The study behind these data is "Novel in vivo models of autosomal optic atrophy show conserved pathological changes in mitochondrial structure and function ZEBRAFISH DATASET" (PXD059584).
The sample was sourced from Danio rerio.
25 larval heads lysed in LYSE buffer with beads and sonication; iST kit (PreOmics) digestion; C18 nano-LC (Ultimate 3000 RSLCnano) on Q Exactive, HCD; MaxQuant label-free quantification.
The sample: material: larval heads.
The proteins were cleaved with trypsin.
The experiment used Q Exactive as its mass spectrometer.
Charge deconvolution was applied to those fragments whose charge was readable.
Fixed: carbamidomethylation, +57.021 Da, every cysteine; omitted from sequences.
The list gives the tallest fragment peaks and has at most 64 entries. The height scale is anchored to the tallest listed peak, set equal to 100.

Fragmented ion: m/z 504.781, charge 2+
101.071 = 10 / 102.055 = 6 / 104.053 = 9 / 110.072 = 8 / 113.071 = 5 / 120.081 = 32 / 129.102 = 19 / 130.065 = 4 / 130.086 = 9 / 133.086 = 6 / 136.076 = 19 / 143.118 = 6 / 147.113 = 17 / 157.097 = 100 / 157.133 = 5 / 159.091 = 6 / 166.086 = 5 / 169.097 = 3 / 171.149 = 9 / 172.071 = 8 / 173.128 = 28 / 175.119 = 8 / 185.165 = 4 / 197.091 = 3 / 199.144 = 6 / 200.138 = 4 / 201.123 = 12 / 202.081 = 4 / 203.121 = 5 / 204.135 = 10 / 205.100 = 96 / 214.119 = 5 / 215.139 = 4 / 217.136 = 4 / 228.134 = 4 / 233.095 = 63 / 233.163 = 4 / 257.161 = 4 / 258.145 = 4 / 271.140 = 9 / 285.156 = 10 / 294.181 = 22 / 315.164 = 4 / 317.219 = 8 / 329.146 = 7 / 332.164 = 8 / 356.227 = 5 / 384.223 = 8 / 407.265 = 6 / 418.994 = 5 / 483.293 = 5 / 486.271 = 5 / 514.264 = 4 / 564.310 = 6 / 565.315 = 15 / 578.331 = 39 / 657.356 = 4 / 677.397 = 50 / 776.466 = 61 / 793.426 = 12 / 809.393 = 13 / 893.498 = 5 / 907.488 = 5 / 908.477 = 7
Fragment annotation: 147.113 = y1, 294.181 = y2, 407.265 = y3, 578.331 = y5, 677.397 = y6, 776.466 = y7, 233.095 = b2, 332.164 = b3, 129.102 = y1-H2O, 130.086 = y1-NH3, 205.100 = a2, 157.097 = internal VG, 171.149 = internal VV-CO, 172.071 = internal GN, 199.144 = internal VV, 200.138 = internal NL-CO, 228.134 = internal NL, 271.140 = internal VGN, 285.156 = internal GNL, 384.223 = internal VGNL, 104.053 = immonium M, 120.081 = immonium F
Peptide matches:
1. TMVVGNLFK: 99%
Monoisotopic mass: 1007.5474 Da
Matched intensity: 67%
Bonds covered: 6 of 8
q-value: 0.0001
Species: Danio rerio